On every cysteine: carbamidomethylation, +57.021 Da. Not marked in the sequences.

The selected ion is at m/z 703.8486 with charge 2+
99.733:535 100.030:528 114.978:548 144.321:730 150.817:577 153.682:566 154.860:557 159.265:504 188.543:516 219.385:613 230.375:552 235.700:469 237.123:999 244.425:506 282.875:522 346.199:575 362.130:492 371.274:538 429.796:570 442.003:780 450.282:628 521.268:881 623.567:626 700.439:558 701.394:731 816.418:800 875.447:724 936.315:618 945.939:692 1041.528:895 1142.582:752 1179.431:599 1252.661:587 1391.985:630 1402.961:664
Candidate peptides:
* TYTPQDIDGQLR, probability 0.90
Modified residues: none
Calculated monoisotopic mass: 1405.6838 Da
Error: -0.8 ppm
Share of listed intensity explained: 23%
Bonds covered: 4 of 11
Species: Sparus aurata
Peak labels: 237.123 is a2 | 521.268 is y9(2+) | 701.394 is y6 | 816.418 is y7 | 1041.528 is y9 | 1142.582 is y10

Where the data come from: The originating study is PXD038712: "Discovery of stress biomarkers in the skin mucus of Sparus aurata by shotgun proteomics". Sample origin: Sparus aurata. The protease used was trypsin. The instrument used was Q Exactive.